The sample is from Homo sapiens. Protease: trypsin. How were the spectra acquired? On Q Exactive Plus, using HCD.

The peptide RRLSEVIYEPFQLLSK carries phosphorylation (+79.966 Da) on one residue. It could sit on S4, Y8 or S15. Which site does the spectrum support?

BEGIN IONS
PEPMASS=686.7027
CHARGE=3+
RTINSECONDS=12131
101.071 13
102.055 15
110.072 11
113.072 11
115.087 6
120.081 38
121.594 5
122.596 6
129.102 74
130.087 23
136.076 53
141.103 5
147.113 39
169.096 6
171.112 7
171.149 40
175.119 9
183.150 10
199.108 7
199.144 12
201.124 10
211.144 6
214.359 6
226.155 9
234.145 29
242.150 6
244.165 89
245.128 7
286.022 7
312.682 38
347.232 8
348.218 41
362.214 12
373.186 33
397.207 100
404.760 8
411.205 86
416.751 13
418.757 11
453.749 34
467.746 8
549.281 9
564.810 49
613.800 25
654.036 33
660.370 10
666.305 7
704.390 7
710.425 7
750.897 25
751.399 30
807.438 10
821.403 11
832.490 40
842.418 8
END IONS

The site is S4: RRLS[Phospho]EVIYEPFQLLSK. Putting the modification on S4 matches b6++ at 411.205, b7++ at 467.746 and b6 at 821.403; putting it on Y8 does not. The fragment evidence, y2 at 234.145, b6++ at 411.205 and y7 at 832.490, agrees with S4 but not with S15.

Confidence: 0.90
Identified fragments: 101.07 Q immonium, 102.06 E immonium, 120.08 F immonium, 129.10 y1-H2O, 130.09 y1-NH3, 136.08 Y immonium, 147.11 y1, 201.12 internal LS, 234.15 y2, 242.15 internal QL, 245.13 internal PF, 312.68 b5-H3PO4++, 347.23 y3, 362.21 b6-H3PO4++, 373.19 internal PFQ, 411.21 b6++, 416.75 y7++, 418.76 b7-H3PO4++, 467.75 b7++, 549.28 b8++, 564.81 b9-H3PO4++, 613.80 b9++, 654.04 p-H3PO4+++, 660.37 y11-NH3++, 750.90 b12-H3PO4++, 751.40 b12-H3PO4++ 13C, 807.44 b13-H3PO4++, 821.40 b6, 832.49 y7